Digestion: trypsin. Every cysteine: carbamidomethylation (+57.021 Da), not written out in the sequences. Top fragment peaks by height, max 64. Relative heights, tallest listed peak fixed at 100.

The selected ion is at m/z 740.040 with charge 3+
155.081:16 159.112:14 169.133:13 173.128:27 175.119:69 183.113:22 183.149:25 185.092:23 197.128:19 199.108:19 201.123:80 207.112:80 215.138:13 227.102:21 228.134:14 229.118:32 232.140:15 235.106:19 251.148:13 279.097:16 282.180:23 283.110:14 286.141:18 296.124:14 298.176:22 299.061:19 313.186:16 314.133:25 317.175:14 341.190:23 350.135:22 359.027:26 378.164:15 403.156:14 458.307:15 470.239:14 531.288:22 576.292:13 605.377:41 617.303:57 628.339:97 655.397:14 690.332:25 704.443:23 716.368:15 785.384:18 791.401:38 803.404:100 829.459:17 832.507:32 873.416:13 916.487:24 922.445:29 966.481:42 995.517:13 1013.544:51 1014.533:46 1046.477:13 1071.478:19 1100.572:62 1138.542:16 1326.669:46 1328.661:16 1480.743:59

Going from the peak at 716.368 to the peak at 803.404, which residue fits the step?
Between the peaks lies a gap of 87.036, matching serine (S), for which the residue mass is 87.032.

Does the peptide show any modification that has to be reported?
No, nothing to report.

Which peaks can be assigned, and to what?
| m/z | ion |
|---|---|
| 173.13 | a2 |
| 183.11 | b2-H2O |
| 201.12 | b2 |
| 282.18 | b3-H2O |
| 296.12 | internal-SPE-H2O |
| 298.18 | internal-SPI |
| 314.13 | internal-SPE |
| 341.19 | y3 |
| 378.16 | internal-VYD |
| 470.24 | y4 |
| 617.30 | y5 |
| 716.37 | y6 |
| 803.40 | y7 |
| 916.49 | y8 |
| 1013.54 | y9 |
| 1100.57 | y10 |
| 1326.67 | y12 |

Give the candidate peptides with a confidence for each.
* ISVYDLNSPESPISVFEGHK | confident, 99%

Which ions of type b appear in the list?
b2.

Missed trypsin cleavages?
No site was missed.